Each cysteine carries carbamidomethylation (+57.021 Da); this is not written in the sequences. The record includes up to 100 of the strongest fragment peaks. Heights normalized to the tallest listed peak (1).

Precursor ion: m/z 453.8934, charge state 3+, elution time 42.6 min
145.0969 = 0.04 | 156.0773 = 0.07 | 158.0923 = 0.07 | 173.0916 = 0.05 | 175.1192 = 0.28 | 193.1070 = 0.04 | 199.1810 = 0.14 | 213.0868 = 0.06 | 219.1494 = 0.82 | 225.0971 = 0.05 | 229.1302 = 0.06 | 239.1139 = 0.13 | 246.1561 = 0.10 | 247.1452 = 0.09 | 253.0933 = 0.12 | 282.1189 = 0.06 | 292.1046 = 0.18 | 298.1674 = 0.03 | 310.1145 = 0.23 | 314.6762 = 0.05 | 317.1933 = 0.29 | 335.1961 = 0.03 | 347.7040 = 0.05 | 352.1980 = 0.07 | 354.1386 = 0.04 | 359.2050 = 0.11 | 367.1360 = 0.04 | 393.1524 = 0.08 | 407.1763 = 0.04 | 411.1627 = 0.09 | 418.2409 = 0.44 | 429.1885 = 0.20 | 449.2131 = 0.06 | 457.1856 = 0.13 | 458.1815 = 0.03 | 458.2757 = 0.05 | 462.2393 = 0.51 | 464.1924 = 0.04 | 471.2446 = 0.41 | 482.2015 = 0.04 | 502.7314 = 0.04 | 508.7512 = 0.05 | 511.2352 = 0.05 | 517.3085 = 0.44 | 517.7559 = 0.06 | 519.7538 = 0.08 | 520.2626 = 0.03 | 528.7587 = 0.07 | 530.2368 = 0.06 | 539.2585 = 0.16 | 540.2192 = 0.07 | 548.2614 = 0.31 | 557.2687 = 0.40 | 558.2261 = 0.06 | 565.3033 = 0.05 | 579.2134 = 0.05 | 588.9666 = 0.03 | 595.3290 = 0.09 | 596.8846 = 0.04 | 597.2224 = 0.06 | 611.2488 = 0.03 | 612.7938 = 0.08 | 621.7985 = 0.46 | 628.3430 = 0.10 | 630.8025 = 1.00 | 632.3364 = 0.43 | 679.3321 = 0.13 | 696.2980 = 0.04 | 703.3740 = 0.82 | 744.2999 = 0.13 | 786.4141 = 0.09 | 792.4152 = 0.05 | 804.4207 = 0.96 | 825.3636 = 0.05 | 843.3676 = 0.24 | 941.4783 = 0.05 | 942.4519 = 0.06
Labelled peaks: y12 2+ = 630.80 | y8 = 804.42 | y7 = 703.37 | a2 = 219.15 | y9-H2O 2+ = 462.24 | y12-H2O 2+ = 621.80 | y4 = 418.24 | y5 = 517.31 | y6 = 632.34 | y9 2+ = 471.24 | y11 2+ = 557.27 | y11-H2O 2+ = 548.26 | y3 = 317.19 | y1 = 175.12 | b8 = 843.37 | int. GDH = 310.11 | int. FGDH = 457.19 | int. HT = 239.11 | int. DH = 253.09 | y2 = 246.16 | b2 = 247.15 | int. GDHT = 411.16 | y8-H2O = 786.41 | y10-H2O 2+ = 519.75 | y1-NH3 = 158.09 | y10 2+ = 528.76 | y9 = 941.48 | int. DH-CO = 225.10 | int. TA = 173.09 | int. DHT = 354.14 | int. TA-CO = 145.10
Rank 1: VFGDHTADVTAAR (very strong)
Modifications: none; Calculated mass: 1358.6579 Da; Precursor mass error: +0.4 ppm; Bond coverage: 12 of 12; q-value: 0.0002; Source protein: Pre-mRNA-processing factor 19 (RvY_14355-1, A0A1D1VQZ9); Protein positions: 483-495; Species: Ramazzottius varieornatus; Residues the ladder does not order: none

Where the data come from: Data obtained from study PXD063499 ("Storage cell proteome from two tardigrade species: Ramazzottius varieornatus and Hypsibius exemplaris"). Species listed for the study: Ramazzottius varieornatus and Hypsibius exemplaris. Two tardigrade species with different desiccation tolerance were compared by proteomics of their isolated storage cells, aiming to identify protein differences that could explain the tolerance disparity. Storage cells were isolated from starved adult animals of each species. Storage cells from 100 starved adults per replicate isolated in HBSS, filtered (35 µm), processed with iST kit (lysis, trypsin digestion); nanoLC C18 120 min gradient, Orbitrap Exploris 480 with FAIMS (CV -45/-60), DDA HCD. Conditions of this sample: material: storage cells; treatment: starved 48 h. For digestion, trypsin was used. Fragment spectra were generated by HCD and measured on Orbitrap Exploris 480.